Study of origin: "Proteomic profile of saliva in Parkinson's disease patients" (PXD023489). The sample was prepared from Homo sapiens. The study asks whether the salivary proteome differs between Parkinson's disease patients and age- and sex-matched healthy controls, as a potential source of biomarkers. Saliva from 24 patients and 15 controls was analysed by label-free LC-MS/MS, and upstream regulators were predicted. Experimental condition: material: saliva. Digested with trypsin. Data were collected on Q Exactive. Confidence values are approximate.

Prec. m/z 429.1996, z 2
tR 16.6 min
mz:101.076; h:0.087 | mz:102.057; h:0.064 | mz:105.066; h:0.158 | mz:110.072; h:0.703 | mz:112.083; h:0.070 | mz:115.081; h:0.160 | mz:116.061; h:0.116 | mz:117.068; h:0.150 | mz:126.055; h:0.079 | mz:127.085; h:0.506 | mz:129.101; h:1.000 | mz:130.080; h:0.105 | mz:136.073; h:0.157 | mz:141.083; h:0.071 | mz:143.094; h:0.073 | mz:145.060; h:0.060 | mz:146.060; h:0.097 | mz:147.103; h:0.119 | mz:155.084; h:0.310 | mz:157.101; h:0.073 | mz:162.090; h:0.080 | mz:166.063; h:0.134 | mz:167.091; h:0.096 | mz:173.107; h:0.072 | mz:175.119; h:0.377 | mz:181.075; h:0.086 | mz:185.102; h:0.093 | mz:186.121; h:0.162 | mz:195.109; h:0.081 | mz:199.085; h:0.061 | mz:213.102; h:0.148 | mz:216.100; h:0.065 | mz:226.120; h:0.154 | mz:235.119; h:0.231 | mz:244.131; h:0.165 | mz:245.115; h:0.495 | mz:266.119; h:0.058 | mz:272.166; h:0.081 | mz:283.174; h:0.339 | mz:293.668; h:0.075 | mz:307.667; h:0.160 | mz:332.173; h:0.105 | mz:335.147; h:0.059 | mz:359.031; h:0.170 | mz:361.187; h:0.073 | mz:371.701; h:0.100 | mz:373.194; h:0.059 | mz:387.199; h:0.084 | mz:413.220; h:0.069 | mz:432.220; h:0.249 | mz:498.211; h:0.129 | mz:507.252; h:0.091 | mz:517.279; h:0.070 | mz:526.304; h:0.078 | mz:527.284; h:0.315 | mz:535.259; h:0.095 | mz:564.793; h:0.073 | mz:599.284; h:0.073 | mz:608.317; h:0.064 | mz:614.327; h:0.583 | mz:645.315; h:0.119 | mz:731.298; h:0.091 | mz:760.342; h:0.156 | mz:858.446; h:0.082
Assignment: PDTMHTR
ID confidence: uncertain
Peak identities:
110.072: H immonium
175.119: y1
760.342: y6
645.315: y5
413.220: y3